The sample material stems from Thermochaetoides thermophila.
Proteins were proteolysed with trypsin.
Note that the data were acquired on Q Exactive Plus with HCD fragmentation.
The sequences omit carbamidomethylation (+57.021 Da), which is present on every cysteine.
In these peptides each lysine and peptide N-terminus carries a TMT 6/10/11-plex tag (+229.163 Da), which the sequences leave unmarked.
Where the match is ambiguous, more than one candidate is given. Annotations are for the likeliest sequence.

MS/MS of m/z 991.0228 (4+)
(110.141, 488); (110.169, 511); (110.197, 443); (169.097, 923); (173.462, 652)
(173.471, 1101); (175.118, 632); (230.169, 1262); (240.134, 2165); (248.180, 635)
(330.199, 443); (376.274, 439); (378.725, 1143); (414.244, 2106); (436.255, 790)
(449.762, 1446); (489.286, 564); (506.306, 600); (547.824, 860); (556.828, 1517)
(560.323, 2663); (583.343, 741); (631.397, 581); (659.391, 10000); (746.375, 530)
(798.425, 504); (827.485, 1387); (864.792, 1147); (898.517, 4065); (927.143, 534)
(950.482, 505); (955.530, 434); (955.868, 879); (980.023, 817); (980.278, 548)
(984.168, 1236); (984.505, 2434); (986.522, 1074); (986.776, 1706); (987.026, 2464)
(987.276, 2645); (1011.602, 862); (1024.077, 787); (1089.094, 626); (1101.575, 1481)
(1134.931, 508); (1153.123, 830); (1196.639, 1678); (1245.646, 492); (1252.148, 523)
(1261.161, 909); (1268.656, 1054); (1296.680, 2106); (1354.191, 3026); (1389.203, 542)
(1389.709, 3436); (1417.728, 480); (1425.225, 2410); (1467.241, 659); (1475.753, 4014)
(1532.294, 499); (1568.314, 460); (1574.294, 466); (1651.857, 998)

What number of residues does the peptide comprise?
32 amino acid residues.

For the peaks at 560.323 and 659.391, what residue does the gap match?
They sit 99.068 apart, and that matches valine (V) (residue mass 99.068).

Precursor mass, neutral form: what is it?
Neutral mass = 4 × (m/z − 1.00728) = 3960.062 Da.

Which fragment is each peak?
| m/z | ion |
|---|---|
| 169.097 | internal PA |
| 175.118 | y1 |
| 230.169 | tag ion |
| 240.134 | internal PAA |
| 489.286 | b3 |
| 560.323 | b4 |
| 631.397 | a5 |
| 659.391 | b5 |
| 746.375 | y7 |
| 827.485 | b7 |
| 864.792 | y19+++ |
| 898.517 | b8 |
| 950.482 | y22+++ |
| 984.168 | y23+++ |
| 984.505 | y23+++ isotope |
| 986.522 | p-H2O++++ |
| 986.776 | p-NH3++++ |
| 987.026 | p-NH3++++ isotope |
| 987.276 | p-NH3++++ 2nd isotope |
| 1011.602 | b9 |
| 1024.077 | y14++ |
| 1101.575 | y27+++ |
| 1153.123 | y16++ |
| 1196.639 | y17++ |
| 1252.148 | y18-H2O++ |
| 1261.161 | y18++ |
| 1296.680 | y19++ |
| 1354.191 | y20++ |
| 1389.709 | y21++ |
| 1425.225 | y22++ |
| 1467.241 | y23-NH3++ |
| 1475.753 | y23++ |
| 1532.294 | y24++ |
| 1651.857 | y27++ |

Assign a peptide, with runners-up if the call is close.
- TSAAVPAAITAADAESEETKEKENITEQAAAR (very high)

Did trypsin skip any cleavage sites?
Yes, 2: after K20 and K22.